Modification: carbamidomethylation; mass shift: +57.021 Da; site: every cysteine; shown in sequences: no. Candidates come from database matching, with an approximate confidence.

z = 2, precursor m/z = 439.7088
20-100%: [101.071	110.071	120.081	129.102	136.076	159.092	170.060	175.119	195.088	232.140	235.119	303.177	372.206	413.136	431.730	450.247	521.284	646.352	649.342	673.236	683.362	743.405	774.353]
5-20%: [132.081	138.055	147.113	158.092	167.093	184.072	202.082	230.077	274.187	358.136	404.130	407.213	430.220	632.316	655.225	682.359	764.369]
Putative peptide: NDQAFQR (0.99)
Elemental formula: C36H55N13O13
Theoretical neutral mass: 877.4042 Da
Error: -1.3 ppm
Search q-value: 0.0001
Precursor neutral mass: 877.403 Da
Order not shown by the fragments: none
Marked peaks:
101.071,Imm-Q
120.081,Imm-F
158.092,y1-NH3
175.119,y1
202.082,a2
230.077,b2
303.177,y2
358.136,b3
450.247,y3
521.284,y4
632.316,y5-NH3
649.342,y5
764.369,y6

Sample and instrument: The digesting enzyme was trypsin. Acquired on Orbitrap Exploris 480 with HCD.